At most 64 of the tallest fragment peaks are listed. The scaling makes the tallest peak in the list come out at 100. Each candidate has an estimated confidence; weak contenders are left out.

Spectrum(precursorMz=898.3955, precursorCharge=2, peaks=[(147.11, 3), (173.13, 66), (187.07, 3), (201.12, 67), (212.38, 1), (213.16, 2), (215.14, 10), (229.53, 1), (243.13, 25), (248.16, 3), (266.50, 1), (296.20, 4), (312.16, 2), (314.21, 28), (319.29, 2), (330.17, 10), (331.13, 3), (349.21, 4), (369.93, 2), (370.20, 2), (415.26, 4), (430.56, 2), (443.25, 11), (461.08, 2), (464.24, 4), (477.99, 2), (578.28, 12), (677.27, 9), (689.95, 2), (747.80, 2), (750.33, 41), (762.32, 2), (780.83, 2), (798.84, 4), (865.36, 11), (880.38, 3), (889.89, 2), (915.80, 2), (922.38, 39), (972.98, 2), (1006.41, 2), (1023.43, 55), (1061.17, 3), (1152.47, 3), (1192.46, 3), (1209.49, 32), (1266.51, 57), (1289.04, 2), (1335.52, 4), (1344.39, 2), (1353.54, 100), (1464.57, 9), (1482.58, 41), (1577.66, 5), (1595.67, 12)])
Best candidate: TVLESGGETGDGDNDTTK
Confidence in the match: almost certain, 99%
PTMs: none
Chemical formula: C70H114N20O35
Precursor error: +0.5 ppm
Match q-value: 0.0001
Source protein: H/ACA ribonucleoprotein complex subunit DKC1 (Dkc1, Q9ESX5)
Location: 477-494
Species: Mus musculus
Precursor neutral mass: 1794.776 Da
Peaks accounted for: 147.11 y1 | 248.16 y2 | 349.21 y3 | 464.24 y4 | 578.28 y5 | 750.33 y7 | 865.36 y8 | 922.38 y9 | 1023.43 y10 | 1152.47 y11 | 1209.49 y12 | 1266.51 y13 | 1353.54 y14 | 677.27 y14²⁺ | 1482.58 y15 | 1595.67 y16 | 201.12 b2 | 314.21 b3 | 443.25 b4 | 1192.46 y12-NH3 | 1335.52 y14-H2O | 1464.57 y15-H2O | 1577.66 y16-H2O | 296.20 b3-H2O | 173.13 a2 | 415.26 a4 | 889.89 p-NH3²⁺ | 187.07 internal GE | 213.16 internal VL | 215.14 internal LE-CO | 243.13 internal LE | 312.16 internal LES-H2O | 330.17 internal LES | 331.13 internal NDT

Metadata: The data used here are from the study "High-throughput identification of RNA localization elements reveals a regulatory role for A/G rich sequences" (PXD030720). The analysed material came from Mus musculus. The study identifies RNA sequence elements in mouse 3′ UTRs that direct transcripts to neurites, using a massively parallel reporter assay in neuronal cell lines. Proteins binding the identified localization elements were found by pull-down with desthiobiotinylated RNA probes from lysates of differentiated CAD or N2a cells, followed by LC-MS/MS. Conditions of this sample: material: RNA pull-down eluate from differentiated neuronal cell lysate; extract: desthiobiotinylated RNA affinity purification. Proteins were subjected to digestion with trypsin. Data were collected on Q Exactive HF. Note that fragments of known charge are reported as if singly charged.